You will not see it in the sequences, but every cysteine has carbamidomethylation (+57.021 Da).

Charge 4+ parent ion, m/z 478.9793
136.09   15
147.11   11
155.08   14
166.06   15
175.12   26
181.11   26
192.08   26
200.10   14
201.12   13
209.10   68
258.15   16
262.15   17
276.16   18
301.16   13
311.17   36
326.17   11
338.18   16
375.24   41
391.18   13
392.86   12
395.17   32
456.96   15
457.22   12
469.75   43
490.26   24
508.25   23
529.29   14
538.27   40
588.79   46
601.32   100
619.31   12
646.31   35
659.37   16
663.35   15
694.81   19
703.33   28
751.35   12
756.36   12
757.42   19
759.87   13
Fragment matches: 175.12 -> y1, 262.15 -> y2, 375.24 -> y3, 490.26 -> y4, 619.31 -> y5, 756.36 -> y6, 538.27 -> y8^2, 588.79 -> y9^2, 392.86 -> y9^3, 646.31 -> y10^2, 703.33 -> y11^2, 759.87 -> y12^2, 209.10 -> b2, 395.17 -> b4, 508.25 -> b5, 694.81 -> y11-NH3^2, 751.35 -> y12-NH3^2, 181.11 -> a2, 201.12 -> IS internal
Suggested sequence: AHADLNDTYRHEDISR 99%
Chemical formula: C79H121N27O29; Calculated mass: 1911.8824 Da; Error: +3.0 ppm; Bonds covered: 12 of 15; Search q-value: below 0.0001; Precursor neutral mass: 1911.888 Da; Order taken from the database: A1-H2, A3-D4, Y9-R10

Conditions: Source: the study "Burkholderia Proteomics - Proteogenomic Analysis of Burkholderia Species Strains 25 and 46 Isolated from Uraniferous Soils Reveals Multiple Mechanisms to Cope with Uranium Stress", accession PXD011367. The sample comes from Burkholderia sp. H5.7(2011). Sample details: strain: SRS-46; genome: SAMN08567954; material: cells; treatment: untreated (no uranium); dose: 0 µM uranium; time: 1 day; medium: 4 M medium with 0.04% yeast extract. Digest: trypsin. Spectra were acquired on Q Exactive.